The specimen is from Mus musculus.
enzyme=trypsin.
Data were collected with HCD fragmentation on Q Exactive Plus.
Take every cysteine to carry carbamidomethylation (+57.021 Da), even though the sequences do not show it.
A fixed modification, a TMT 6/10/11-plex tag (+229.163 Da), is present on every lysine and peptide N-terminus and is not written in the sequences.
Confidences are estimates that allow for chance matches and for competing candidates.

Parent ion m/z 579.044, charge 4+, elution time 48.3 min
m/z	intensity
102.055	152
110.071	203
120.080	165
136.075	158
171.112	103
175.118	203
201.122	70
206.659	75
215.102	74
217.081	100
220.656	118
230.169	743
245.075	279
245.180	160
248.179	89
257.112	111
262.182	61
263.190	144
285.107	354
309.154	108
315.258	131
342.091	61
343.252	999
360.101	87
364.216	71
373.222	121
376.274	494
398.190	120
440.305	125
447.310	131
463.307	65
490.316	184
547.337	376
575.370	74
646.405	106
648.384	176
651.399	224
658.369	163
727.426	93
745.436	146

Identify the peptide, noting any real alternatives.
LPPNTNDEVDEDPTGNK
Assignment confidence: 99%

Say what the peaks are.
376.274 y1
490.316 y2
547.337 y3
648.384 y4
745.436 y5
373.222 y5²⁺
343.252 b1
440.305 b2
651.399 b4
727.426 y5-H2O
364.216 y5-H2O²⁺
315.258 a1
215.102 internal VD
217.081 internal DE-CO
245.075 internal DE
309.154 internal PPN
342.091 internal DED-H2O
360.101 internal DED
102.055 immonium E
230.169 cleaved tag